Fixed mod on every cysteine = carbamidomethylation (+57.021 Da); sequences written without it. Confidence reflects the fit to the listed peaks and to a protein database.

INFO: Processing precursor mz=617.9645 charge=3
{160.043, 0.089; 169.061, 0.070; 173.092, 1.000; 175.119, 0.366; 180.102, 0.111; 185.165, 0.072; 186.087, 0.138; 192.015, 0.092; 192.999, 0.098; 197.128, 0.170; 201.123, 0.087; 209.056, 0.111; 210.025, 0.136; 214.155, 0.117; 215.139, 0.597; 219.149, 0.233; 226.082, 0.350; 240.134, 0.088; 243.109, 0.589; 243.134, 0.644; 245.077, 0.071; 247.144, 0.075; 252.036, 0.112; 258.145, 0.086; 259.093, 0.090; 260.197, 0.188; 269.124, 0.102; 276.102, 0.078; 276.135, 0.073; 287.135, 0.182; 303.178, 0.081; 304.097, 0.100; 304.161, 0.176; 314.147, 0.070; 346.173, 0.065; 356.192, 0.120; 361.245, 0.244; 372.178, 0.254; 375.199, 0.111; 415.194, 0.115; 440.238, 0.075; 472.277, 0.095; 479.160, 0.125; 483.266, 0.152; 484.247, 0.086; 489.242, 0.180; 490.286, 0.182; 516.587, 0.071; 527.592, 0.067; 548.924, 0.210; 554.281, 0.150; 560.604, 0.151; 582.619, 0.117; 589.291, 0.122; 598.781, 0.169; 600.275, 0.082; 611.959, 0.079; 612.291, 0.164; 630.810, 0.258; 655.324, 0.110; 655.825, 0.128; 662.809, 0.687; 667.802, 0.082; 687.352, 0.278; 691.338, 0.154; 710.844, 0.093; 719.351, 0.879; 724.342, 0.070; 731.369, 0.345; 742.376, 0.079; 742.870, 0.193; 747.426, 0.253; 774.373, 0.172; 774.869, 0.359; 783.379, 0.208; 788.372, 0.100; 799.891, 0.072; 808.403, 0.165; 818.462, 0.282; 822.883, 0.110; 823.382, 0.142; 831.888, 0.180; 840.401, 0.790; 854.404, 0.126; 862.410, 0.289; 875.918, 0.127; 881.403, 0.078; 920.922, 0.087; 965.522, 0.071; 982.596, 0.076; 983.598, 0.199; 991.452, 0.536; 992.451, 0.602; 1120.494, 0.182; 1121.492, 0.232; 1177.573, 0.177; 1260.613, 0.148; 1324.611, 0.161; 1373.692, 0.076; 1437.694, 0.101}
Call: TANQLM[+15.9949]N[-17.0265]DFAEKETLK
Estimated confidence: more likely than not
Precursor neutral mass: 1850.872 Da
Annotated peaks: y2 at 260.197, y3 at 361.245, y4 at 490.286, y6 at 747.426, y7 at 818.462, y8 at 965.522, y8++ at 483.266, y10 at 1177.573, y10++ at 589.291, y11 at 1324.611, y11++ at 662.809, y12 at 1437.694, y12++ at 719.351, y13++ at 783.379, y14++ at 840.401, y14+++ at 560.604, y15++ at 875.918, b2 at 173.092, b3 at 287.135, b4 at 415.194, y4-H2O at 472.277, y11-CH4SO at 1260.613, y11-CH4SO++ at 630.810, y12-CH4SO at 1373.692, y12-CH4SO++ at 687.352, y12-NH3++ at 710.844, y13-H2O++ at 774.373, y13-NH3++ at 774.869, y14-CH4SO++ at 808.403, y14-NH3++ at 831.888, b3-H2O at 269.124, p-H2O+++ at 611.959, p-NH3+++ at 612.291, internal ANQ at 314.147, internal NQL at 356.192

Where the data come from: The sample originates from Homo sapiens. MRN (Expi293F) with 80 bp dsDNA, ATP and ATM crosslinked with BS3, SDS-PAGE, in-gel trypsin digestion, C18 StageTips; EASY-nLC 1200 55 cm C18 column, Orbitrap Exploris 480 DDA top10, stepped HCD; xiSEARCH crosslink search. Experimental condition: material: purified recombinant MRN complex with ATM and DNA; strain: Expi293F (expression host); treatment: BS3 crosslinking with 80 bp dsDNA, ATP and ATM; extract: in-gel trypsin digest. Cleavage enzyme: trypsin. Instrument | Orbitrap Exploris 480. Processing: isotope clusters collapsed and converted to charge 1; other peaks left as measured.